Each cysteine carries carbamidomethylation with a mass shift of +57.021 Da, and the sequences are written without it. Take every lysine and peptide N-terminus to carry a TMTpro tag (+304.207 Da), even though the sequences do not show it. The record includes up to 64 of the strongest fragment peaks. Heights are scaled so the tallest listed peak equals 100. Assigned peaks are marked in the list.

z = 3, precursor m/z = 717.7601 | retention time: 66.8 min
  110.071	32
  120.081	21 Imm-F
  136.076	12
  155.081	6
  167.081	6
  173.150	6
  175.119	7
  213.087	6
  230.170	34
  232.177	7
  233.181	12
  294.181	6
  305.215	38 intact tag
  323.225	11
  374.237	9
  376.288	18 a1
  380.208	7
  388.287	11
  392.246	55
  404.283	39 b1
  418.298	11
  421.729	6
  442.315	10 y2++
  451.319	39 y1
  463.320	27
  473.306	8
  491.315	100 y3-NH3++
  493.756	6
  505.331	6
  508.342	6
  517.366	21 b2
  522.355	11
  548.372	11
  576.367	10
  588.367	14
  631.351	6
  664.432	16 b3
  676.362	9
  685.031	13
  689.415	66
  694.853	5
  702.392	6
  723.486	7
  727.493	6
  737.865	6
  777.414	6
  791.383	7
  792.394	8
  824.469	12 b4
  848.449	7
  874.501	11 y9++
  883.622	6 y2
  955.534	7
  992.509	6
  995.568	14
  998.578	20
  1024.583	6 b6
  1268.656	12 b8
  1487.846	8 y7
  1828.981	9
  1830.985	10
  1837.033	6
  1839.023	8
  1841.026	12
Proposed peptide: VLFCLSEDKK (0.99)
Modifications: only the fixed ones; Elemental formula: C79[13C]21H166N16[15N]6O26S; Calculated mass: 2150.2591 Da; Protein match: Cofilin-1 (CFL1, P23528); Protein positions: 36-45; Organism: Homo sapiens; Measured neutral mass: 2150.258 Da

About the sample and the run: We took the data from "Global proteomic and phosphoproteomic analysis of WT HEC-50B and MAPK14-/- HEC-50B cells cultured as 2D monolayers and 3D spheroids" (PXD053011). Taxon: Homo sapiens. Sample details: strain: HEC-50B; material: cells; time: 12 days culture; extract: phosphopeptides (Fe-NTA enrichment); mixed conditions: wild type and MAPK14 knockout, 2D monolayer and 3D spheroid; fraction: 4. Protease for the digest: trypsin. Measured on Orbitrap Exploris 480 (HCD).